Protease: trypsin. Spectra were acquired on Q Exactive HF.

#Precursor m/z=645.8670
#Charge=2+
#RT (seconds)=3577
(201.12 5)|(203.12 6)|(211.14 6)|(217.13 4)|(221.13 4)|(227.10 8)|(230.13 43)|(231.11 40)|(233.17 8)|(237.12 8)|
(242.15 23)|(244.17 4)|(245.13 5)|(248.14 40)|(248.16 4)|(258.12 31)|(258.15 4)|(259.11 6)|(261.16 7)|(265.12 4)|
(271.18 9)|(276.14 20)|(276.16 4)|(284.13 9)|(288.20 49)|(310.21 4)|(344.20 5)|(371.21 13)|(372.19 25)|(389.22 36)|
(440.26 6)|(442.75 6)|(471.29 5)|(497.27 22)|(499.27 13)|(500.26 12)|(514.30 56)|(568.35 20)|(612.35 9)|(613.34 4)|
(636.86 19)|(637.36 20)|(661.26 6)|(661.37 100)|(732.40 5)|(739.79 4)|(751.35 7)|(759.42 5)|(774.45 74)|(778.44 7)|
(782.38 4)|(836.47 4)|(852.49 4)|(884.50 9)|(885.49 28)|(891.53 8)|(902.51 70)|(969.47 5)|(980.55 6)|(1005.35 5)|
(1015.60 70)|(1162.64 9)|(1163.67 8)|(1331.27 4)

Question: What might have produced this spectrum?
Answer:
1. QFLQIFPELR (0.99)

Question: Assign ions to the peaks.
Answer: int FP-CO at 217.13 | int PE at 227.10 | int FL-CO at 233.17 | int LQ at 242.15 | int FP at 245.13 | a2 at 248.14 | b2-H2O at 258.12 | b2-NH3 at 259.11 | int FL at 261.16 | y2-NH3 at 271.18 | b2 at 276.14 | y2 at 288.20 | b3-H2O at 371.21 | b3-NH3 at 372.19 | b3 at 389.22 | y7-H2O^2 at 442.75 | y4-NH3 at 497.27 | b4-H2O at 499.27 | b4-NH3 at 500.26 | y4 at 514.30 | b5-H2O at 612.35 | prec-H2O^2 at 636.86 | prec-H2O^2 isotope at 637.36 | y5 at 661.37 | b6-H2O at 759.42 | y6 at 774.45 | y7-H2O at 884.50 | y7-NH3 at 885.49 | y7 at 902.51 | y8 at 1015.60

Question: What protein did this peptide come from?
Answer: Carboxypeptidase (LOC113513809, A0ABM3N4T5), residues 228 to 237.

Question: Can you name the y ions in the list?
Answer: y2, y4, y5, y6, y7 and y8.